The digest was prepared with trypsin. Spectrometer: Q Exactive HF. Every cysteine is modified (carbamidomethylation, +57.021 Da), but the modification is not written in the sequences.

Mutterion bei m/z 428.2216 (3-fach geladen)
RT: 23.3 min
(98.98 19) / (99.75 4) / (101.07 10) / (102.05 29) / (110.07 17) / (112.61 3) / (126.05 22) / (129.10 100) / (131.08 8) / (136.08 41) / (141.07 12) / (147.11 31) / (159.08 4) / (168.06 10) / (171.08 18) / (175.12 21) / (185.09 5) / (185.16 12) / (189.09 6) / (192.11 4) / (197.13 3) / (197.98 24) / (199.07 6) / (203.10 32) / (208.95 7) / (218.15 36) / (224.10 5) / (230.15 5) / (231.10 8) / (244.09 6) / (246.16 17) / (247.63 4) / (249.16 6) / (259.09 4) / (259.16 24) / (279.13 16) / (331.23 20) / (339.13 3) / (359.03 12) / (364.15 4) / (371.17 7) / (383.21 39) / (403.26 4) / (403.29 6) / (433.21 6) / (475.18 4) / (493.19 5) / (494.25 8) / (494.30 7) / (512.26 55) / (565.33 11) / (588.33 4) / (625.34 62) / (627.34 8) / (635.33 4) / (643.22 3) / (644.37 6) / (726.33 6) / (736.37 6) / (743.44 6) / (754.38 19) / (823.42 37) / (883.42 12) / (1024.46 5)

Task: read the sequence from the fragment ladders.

The precursor at m/z 428.2216 with charge 3+ has a neutral mass of 1281.643 Da.

y-ion ladder, read starting at the C-terminus, from H2O plus a proton (19.018):
y1 147.11: +128.09 = K
y2 218.15: +71.04 = A
y3 331.23: +113.08 = L/I
y4 494.30: +163.07 = Y
y5 565.33: +71.03 = A
y7 823.42: +258.09 = tentatively E + E
From: last y ion; to: whole peptide (MH+); difference: 459.23 = an unread stretch

What the steps support is {459.23}{258.09}AYLAK; they leave the rest open. Mass does not tell L from I, so L stands for either.

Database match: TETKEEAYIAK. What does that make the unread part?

The gap of 459.23 is TETK, calculated 459.233.
The gap of 258.09 is EE, calculated 258.085.
Calculated mass 1281.645 Da; observed 1281.643 Da.

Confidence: very strong
Identified fragments: 147.11 = y1, 218.15 = y2, 331.23 = y3, 494.30 = y4, 565.33 = y5, 823.42 = y7, 231.10 = b2, 129.10 = y1-H2O, 203.10 = a2, 364.15 = internal EAY, 493.19 = internal EEAY, 102.05 = imm(E), 136.08 = imm(Y)
Likely also present: ESANEELEHAR (3+, m/z 428.86): 175.12 = y1, 246.16 = y2, 383.21 = y3, 512.26 = y4, 625.34 = y5, 754.38 = y6, 883.42 = y7